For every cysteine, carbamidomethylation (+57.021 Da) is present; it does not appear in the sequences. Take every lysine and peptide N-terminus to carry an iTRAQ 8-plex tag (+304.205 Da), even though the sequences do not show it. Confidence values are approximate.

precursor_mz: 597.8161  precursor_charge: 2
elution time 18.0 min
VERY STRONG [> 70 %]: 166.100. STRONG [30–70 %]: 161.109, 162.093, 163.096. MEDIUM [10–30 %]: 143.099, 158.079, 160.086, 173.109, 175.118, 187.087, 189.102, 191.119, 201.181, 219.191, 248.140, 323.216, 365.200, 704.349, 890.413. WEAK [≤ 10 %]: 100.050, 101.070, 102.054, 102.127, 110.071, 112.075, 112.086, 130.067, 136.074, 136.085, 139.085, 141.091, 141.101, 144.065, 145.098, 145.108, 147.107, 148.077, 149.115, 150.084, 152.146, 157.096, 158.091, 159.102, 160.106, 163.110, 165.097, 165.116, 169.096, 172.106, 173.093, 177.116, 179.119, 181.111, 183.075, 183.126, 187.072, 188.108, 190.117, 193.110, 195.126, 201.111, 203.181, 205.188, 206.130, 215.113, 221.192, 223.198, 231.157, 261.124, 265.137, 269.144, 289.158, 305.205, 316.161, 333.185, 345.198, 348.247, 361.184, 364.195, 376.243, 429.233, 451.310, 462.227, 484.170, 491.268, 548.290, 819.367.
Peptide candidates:
1. ADLEETGR [probable, 90%]
Modified residues: only the fixed ones
From protein: ATP synthase subunit alpha, mitochondrial (blw, P35381)
Residues: 65-72
Species: Drosophila melanogaster
Neutral mass: 1193.618 Da
Order not fixed by the main ion series: L3-E4, T6-G7
Peak labels: y1 175.118, y3 333.185, y4 462.227, y6 704.349, y7 819.367, b1 376.243, b2 491.268, y1-NH3 158.091, y2-NH3 215.113, y3-NH3 316.161, a1 348.247, imm E 102.054, imm R-NH3 112.086

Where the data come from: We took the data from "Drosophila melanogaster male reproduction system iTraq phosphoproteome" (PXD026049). The analysed material came from Drosophila melanogaster. Sample details: material: male reproductive system (testis, accessory gland, ejaculatory duct, ejaculatory bulb); extract: TiO2 phosphopeptide enrichment; mixed conditions: Wolbachia wMel-infected and uninfected males, 3 replicates each. Proteins were cut into peptides with trypsin. Note that the data were acquired on Q Exactive HF with HCD fragmentation.